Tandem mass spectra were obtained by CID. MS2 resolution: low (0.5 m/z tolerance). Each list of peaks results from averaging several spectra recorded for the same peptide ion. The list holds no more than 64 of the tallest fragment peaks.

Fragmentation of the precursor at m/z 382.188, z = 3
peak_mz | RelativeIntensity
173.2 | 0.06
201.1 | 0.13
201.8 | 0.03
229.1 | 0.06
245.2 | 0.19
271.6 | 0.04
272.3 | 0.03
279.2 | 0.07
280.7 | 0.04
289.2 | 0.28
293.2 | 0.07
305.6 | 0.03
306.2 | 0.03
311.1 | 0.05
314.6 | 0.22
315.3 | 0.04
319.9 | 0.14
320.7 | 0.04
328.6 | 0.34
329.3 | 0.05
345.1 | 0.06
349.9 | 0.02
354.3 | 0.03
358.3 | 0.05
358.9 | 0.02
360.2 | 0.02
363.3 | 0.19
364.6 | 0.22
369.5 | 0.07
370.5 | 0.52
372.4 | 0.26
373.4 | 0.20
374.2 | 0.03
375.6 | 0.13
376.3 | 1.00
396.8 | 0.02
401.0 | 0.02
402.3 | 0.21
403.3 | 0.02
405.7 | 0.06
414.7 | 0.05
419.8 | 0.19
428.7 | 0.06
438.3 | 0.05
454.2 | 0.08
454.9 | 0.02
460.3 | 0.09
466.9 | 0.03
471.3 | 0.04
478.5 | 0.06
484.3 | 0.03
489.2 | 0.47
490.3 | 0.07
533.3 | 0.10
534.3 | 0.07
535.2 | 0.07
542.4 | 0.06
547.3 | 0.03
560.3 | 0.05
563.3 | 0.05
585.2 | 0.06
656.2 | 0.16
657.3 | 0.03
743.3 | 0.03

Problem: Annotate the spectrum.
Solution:
* 289.2 = y2
* 402.3 = y3
* 489.2 = y4
* 245.2 = y4(2+)
* 560.3 = y5
* 438.3 = b4
* 585.2 = b5
* 656.2 = b6
* 328.6 = b6(2+)
* 743.3 = b7
* 372.4 = b7(2+)
* 419.8 = b8-H2O(2+)
* 363.3 = b7-H2O(2+) or y9(3+)
* 376.3 = precursor-H2O(3+)
* 403.3 = y3 iso1
* 490.3 = y4 iso1
* 657.3 = b6 iso1

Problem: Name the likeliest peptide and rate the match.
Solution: GNHEFASINR
Chance of being right: 99%

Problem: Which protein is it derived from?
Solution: Serine/threonine-protein phosphatase PP1-2 (sds21, P23880), residues 119 to 128.

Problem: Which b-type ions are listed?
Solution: b4, b5, b6 and b7.